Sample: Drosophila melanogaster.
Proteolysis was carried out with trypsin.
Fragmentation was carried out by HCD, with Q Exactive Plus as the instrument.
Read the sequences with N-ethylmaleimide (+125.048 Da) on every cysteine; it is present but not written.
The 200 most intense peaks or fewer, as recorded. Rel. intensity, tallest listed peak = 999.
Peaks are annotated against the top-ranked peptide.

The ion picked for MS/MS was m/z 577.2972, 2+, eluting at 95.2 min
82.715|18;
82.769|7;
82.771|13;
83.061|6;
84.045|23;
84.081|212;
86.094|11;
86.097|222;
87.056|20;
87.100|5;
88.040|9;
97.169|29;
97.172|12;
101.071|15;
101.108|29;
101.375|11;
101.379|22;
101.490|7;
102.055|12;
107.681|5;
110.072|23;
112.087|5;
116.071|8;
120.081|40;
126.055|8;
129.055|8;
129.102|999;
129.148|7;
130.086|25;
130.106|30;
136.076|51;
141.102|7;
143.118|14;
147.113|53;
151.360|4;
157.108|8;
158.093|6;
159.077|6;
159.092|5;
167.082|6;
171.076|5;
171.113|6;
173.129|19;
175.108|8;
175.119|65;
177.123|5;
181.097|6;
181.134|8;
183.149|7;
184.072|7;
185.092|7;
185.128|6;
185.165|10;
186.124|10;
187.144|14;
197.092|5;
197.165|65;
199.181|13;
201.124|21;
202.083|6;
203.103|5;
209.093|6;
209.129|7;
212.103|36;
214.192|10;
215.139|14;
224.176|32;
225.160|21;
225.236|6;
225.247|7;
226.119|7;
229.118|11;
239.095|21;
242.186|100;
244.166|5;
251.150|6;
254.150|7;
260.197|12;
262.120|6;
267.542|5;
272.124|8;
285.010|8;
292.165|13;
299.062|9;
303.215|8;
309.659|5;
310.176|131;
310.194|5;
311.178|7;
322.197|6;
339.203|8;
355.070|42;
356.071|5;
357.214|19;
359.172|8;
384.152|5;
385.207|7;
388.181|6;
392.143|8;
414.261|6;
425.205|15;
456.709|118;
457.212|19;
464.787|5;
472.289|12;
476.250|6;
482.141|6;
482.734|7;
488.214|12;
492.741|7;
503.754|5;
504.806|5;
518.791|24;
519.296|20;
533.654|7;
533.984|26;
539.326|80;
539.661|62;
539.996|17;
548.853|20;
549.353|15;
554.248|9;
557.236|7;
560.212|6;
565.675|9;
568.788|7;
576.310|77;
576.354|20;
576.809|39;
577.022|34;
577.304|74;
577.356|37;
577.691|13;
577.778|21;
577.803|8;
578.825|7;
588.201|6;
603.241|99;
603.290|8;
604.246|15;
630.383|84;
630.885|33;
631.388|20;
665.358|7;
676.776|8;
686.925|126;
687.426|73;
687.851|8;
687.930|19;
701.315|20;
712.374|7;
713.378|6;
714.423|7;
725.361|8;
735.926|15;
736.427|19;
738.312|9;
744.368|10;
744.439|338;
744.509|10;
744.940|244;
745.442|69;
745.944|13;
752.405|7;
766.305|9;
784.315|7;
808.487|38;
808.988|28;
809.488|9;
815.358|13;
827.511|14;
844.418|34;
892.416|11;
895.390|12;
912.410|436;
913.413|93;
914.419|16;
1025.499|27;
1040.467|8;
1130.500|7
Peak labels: 147.113 = y(1) +K, 310.176 = y(2) +Y, 425.205 = y(3) +D, 554.248 = y(4) +E, 701.315 = y(5) +F, 815.358 = y(6) +N, 912.410 = y(7) +P, 456.709 = y(7)++, 1025.499 = y(8) +I, 242.186 = b(2) +KI, 844.418 = b(7), 129.102 = y(1)-H2O, 130.086 = y(1)-NH3, 895.390 = y(7)-NH3, 224.176 = b(2)-H2O, 225.160 = b(2)-NH3, 292.165 = b(5)-NH3++, 712.374 = b(6)-NH3, 101.108 = a(1), 214.192 = a(2), 568.788 = parent-NH3++, 359.172 = int. PNF, 392.143 = int. FED, 488.214 = int. PNFE, 603.241 = int. PNFED, 766.305 = int. PNFEDY, 84.045 = imm E-H2O, 84.081 = imm K-NH3, 86.097 = imm L/I, 87.056 = imm N, 88.040 = imm D, 102.055 = imm E, 120.081 = imm F, 136.076 = imm Y, 87.100 = imm L/I 13C, 130.106 = y(1)-H2O 13C, 311.178 = y(2) 13C, 457.212 = y(7)++ 13C, 604.246 = int. PNFED 13C, 713.378 = b(6)-NH3 13C, 913.413 = y(7) 13C, 914.419 = y(7) 13C2
What it could be:
* KIPNFEDYK [99%]
Mods: none | Formula: C54H80N12O16 | Calculated monoisotopic mass: 1152.5815 Da | Error: -1.5 ppm | Intensity explained: 52% | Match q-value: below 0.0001 | Order not fixed by the main ion series: none